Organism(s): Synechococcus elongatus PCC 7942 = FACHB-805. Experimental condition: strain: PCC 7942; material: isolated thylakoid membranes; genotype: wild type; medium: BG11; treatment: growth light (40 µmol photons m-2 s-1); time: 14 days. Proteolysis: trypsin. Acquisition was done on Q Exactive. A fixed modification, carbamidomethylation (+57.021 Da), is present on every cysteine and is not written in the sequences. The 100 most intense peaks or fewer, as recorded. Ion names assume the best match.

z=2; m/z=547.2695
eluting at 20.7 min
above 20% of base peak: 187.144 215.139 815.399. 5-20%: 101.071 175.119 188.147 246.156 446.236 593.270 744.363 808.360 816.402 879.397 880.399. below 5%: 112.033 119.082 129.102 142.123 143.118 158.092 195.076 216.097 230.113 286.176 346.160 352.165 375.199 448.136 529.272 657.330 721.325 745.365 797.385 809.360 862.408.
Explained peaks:
Q immonium 101.071
y1-NH3 158.092
y1 175.119
a2 187.144
a2 isotope 188.147
b2 215.139
internal-SQ 216.097
y2 246.156
b3 286.176
y6-H2O(2+) 352.165
y3 375.199
y4 446.236
y5-CH4SO 529.272
y5 593.270
y6-CH4SO 657.330
y6 721.325
y7-CH4SO 744.363
y7-CH4SO isotope 745.365
y7 808.360
y7 isotope 809.360
y8-CH4SO 815.399
y8-CH4SO isotope 816.402
y8 879.397
y8 isotope 880.399
Sequence: TIASQM(ox)AEAR (0.99)
Matched intensity: 91% | Cleavages seen: 8 of 9 | Organism: Synechococcus elongatus